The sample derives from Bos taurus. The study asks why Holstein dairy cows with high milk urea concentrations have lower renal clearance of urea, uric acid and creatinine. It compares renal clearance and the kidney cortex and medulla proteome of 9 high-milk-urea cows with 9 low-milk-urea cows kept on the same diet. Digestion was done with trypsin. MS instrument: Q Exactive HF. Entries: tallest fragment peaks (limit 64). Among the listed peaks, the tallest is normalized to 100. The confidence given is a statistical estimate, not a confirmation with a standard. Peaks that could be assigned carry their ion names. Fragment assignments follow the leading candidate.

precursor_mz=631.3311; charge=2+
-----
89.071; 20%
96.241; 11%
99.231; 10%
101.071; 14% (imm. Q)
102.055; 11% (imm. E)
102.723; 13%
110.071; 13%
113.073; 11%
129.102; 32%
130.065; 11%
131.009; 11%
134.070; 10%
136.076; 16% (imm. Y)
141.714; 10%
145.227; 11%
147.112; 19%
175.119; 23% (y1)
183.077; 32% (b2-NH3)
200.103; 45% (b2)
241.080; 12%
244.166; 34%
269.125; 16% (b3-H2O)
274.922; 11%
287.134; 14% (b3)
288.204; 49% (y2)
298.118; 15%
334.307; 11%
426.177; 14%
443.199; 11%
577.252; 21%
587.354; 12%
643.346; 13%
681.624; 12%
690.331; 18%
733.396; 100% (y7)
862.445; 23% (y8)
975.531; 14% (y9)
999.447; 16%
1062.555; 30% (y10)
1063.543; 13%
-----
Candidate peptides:
#1 AQSLEPYGAGLR, 0.99
Formula: C55H88N16O18 | Explained intensity: 49% | Cleavages seen: 6 of 11 | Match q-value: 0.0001 | Protein match: KN motif and ankyrin repeat domain-containing protein 2 (KANK2, Q1LZH7) | Protein positions: 354-365 | Precursor neutral mass: 1260.648 Da